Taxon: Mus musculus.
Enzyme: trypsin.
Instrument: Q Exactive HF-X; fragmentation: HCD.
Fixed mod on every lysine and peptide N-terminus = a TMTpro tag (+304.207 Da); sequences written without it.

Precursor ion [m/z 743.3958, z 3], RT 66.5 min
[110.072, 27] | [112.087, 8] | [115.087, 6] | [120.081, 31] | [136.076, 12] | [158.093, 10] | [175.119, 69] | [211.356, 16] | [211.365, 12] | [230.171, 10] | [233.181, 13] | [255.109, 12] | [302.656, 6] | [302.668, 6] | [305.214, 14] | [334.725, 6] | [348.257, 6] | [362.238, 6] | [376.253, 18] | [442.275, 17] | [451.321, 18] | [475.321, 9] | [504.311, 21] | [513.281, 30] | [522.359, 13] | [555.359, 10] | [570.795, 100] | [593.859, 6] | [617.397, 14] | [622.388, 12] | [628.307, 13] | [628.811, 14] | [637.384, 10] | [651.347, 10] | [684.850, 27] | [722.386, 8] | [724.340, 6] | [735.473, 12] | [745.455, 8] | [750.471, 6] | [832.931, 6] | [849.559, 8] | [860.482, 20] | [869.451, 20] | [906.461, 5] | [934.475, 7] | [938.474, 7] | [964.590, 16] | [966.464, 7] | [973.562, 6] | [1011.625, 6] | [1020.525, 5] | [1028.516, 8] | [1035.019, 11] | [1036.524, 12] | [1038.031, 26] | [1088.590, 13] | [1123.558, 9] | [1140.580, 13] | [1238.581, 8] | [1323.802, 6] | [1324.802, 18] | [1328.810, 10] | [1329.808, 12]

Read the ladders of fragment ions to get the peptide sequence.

Precursor m/z = 743.3958, charge = 3+, neutral mass = 2227.166 Da.

The y series is read from the C-terminus and starts from water plus a proton (19.018):
y1 175.119: +156.101 = R
y? 651.347: +476.228 = a stretch of undetermined residues
y? 722.386: +71.039 = A
y? 869.451: +147.065 = F
y? 1140.580: +271.129 = a gap that fits D + R (order open)
From the final y ion to the whole peptide (MH+): 1087.59 = a stretch of undetermined residues

Reading the b ions from the N-terminus, with a proton (1.007) as the start:
b1 376.253: +375.246 = A with the terminal +304.21
b2 504.311: +128.058 = Q
b3 617.397: +113.086 = L/I
b4 745.455: +128.058 = Q
b5 860.482: +115.027 = D
b6 973.562: +113.080 = L/I
b7 1088.590: +115.028 = tentatively D

Putting the steps together: AQLQDL[gap 115.028][gap 271.129]FA[gap 476.228]R. This is not a full sequence. Mass does not tell L from I, so L stands for either.

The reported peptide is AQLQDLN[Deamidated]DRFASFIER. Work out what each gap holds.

Gap 115.028 -> N[Deamidated] (115.027)
Gap 271.129 -> DR (271.128)
Gap 476.228 -> SFIE (476.227)
Its calculated mass is 2227.156 Da, and the precursor gives 2227.166.

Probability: 0.99
Interpreted peaks: imm R-17 at 112.09, imm F at 120.08, y1-17 at 158.09, y1 at 175.12, whole tag at 305.21, a1 at 348.26, b1 at 376.25, b2 at 504.31, y8(2+) at 513.28, y9(2+) at 570.80, b3 at 617.40, y10(2+) at 628.31, y10(2+) M+1 at 628.81, y5 at 651.35, y11(2+) at 684.85, y6 at 722.39, b4 at 745.46, b12(2+) at 832.93, b5 at 860.48, y7 at 869.45, b13(2+) at 906.46, b6 at 973.56, b7 at 1088.59, y9-17 at 1123.56, y9 at 1140.58, y10-17 at 1238.58